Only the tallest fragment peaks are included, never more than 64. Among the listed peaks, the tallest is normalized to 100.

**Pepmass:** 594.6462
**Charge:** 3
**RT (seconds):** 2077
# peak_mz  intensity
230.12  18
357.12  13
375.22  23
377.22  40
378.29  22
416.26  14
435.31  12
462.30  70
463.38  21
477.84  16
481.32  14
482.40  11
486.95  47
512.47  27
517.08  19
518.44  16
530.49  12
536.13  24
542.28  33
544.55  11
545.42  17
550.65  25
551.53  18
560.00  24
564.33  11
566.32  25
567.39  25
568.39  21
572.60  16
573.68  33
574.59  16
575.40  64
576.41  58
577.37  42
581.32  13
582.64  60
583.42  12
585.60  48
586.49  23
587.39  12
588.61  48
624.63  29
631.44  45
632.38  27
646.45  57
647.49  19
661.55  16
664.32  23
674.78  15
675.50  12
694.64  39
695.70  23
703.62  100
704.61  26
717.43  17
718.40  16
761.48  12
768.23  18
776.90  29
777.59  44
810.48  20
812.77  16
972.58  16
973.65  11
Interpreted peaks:
703.62	y14++
462.30	y4
575.40	y5
646.45	y6
588.61	prec-H2O+++
486.95	y10++
377.22	b4
542.28	y16+++
776.90	y15++
624.63	y12++
560.00	b12-H2O++
664.32	b7-H2O
375.22	y3
463.38	y4 13C
810.48	b8
647.49	y6 13C
230.12	b3
717.43	y7
812.77	y16++
972.58	y10
674.78	y13++
416.26	b5-H2O
973.65	y10 13C
Interpretation: TGAM[Oxidation]GTFKPGTAALSISR (high, 99%)
Modifications: oxidation on M4
Molecular formula: C76H128N22O25S
Calculated monoisotopic mass: 1780.9142 Da
Share of listed intensity explained: 44%
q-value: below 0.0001
Protein: Acyltransferase (H641_02738, U1FDD0)
Residues: 150-167
Taxon: Cutibacterium granulosum
Observed mass: 1780.917 Da

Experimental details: Origin (species): Cutibacterium granulosum DSM 20700. The proteins underwent trypsin digestion. Fragmentation was carried out by CID, with Orbitrap Fusion Lumos as the instrument. Expect fragment mass errors of up to 0.5 m/z.